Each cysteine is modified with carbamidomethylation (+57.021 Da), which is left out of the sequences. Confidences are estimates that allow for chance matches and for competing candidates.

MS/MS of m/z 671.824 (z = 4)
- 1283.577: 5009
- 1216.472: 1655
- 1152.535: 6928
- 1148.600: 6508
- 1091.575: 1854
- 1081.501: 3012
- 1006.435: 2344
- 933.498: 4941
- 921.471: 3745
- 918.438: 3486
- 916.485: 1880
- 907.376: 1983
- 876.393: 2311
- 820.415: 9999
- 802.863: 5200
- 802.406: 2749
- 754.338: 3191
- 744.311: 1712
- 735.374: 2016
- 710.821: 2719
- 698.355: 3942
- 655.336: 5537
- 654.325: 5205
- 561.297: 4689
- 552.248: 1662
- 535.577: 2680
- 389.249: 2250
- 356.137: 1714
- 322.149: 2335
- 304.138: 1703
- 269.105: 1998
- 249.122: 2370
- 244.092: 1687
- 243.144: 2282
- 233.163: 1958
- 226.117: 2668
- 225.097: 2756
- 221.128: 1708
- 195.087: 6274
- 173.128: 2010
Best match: KNETVTFLFPSHMAYGYHGDNKK (99%)
Chemical formula: C122H178N32O35S | Bonds covered: 13 of 22 | Residues the ladder does not order: K1-N2, E3-F7, G16-Y17, G19-D20, N21-K23
Fragment ions:
b7 820.415
y10 1152.535
int. HG 195.087
b6-H2O 655.336
y14++ 802.863
y11 1283.577
b8 933.498
y5 561.297
y6 698.355
y8 918.438
y13++ 754.338
y9 1081.501
int. SH 225.097
y12++ 710.821
y14+++ 535.577
b2-NH3 226.117
int. TF 249.122
int. PSH 322.149
y15++ 876.393
b2 243.144
y3 389.249
int. HM 269.105
int. SHM 356.137
int. TF-CO 221.128
int. PSH-H2O 304.138
int. NE 244.092

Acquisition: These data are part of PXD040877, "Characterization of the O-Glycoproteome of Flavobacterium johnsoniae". Sample species: Flavobacterium johnsoniae UW101. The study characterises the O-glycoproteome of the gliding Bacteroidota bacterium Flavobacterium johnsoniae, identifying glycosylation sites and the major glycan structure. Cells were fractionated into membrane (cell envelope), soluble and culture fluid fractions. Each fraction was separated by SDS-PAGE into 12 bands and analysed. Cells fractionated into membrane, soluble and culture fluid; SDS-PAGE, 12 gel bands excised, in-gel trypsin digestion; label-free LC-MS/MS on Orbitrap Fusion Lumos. The sample: strain: UW101; material: soluble fraction; extract: SDS-PAGE gel bands, trypsin digest. Proteins were cut into peptides with trypsin. The mass spectrometer was Orbitrap Fusion Lumos.